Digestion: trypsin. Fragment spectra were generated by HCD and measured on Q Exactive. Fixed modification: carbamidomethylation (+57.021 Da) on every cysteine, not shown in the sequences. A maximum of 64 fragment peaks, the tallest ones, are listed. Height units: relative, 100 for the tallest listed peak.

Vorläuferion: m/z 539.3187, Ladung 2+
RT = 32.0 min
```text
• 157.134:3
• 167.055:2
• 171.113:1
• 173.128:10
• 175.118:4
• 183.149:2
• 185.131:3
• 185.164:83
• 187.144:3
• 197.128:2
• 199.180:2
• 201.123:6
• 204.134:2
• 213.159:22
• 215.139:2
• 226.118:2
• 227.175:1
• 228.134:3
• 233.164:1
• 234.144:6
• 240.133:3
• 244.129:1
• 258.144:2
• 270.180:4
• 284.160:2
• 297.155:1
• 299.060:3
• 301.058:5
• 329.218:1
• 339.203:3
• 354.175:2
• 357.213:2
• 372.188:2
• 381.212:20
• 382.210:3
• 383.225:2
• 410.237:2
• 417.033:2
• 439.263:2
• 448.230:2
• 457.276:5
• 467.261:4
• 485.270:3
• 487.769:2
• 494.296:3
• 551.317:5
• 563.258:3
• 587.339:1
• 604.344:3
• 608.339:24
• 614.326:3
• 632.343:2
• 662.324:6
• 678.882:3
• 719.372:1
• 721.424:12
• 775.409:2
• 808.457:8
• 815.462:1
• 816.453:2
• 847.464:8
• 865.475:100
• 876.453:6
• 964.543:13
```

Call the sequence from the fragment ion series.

Precursor record: m/z 539.3187 | charge 2+ | neutral mass 1076.623 Da.

Reading from the C-terminal end, the y series starts at water plus a proton (19.018):
y2 234.144: +215.126 = possibly K + S
y3 381.212: +147.068 = F
y4 494.296: +113.084 = L/I
y5 551.317: +57.021 = G
y6 608.339: +57.022 = G
y7 721.424: +113.085 = L/I
y8 808.457: +87.033 = S
y9 865.475: +57.018 = G
y10 964.543: +99.068 = V
From the last y ion to the whole peptide (MH+): 113.09 = L/I

b series from the N-terminal end, starting value H+ (1.007):
b2 213.159: +212.152 = possibly L/I + V
b3 270.180: +57.021 = G
b4 357.213: +87.033 = S

Putting the steps together: LVGSLGGLF{215.126}. This is not a full sequence. L = Leu or Ile.

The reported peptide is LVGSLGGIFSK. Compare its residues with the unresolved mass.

- SK: calculated 215.127, observed 215.126
Total: 1076.623 Da calculated, 1076.623 Da from the precursor.

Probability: 0.99
Interpreted peaks:
171.11 internal-LG
173.13 internal-SL-CO
185.16 a2
201.12 internal-SL
213.16 b2
226.12 internal-VGS-H2O
228.13 internal-LGG
234.14 y2
240.13 internal-GSL-H2O
244.13 internal-VGS
258.14 internal-GSL
270.18 b3
329.22 a4
339.20 b4-H2O
357.21 b4
381.21 y3
494.30 y4
551.32 y5
608.34 y6
721.42 y7
808.46 y8
847.46 y9-H2O
865.48 y9
964.54 y10